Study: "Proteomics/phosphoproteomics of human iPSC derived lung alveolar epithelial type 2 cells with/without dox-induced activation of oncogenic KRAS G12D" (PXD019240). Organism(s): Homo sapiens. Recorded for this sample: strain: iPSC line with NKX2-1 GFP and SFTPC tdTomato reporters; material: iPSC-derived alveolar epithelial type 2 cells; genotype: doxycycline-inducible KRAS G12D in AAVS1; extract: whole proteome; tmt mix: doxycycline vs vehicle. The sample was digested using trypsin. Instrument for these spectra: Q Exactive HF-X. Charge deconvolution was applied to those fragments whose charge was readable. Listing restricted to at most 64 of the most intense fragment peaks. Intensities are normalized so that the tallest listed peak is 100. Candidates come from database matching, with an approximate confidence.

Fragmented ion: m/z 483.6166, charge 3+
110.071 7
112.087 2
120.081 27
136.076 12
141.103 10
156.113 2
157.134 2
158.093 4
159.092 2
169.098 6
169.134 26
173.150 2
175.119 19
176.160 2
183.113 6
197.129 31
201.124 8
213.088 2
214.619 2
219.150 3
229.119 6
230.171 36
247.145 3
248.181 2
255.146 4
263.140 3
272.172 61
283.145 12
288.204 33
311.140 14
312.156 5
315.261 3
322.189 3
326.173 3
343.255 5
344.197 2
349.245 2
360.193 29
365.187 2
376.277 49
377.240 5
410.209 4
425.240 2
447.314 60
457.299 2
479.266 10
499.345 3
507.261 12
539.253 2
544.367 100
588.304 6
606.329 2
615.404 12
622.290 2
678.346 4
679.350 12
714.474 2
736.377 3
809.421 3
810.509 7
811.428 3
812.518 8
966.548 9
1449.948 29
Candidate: LDPVYFVAPAK(tmt)
Assignment confidence: 99%
Modified residues: a TMT 6/10/11-plex tag on K11 | Calculated mass: 1447.8278 Da | Explained intensity: 50% | Protein match: Laminin subunit gamma-2 (LAMC2, Q13753) | Precursor neutral mass: 1447.828 Da | Residues the ladder does not order: L1-D2
Identified fragments:
376.277  y1
447.314  y2
544.367  y3
615.404  y4
714.474  y5
229.119  b2
326.173  b3
425.240  b4
588.304  b5
201.124  a2
312.156  DPV internal
360.193  PVY internal
410.209  VYF internal
507.261  PVYF internal
606.329  PVYFV internal
120.081  immonium F
136.076  immonium Y
230.171  tag ion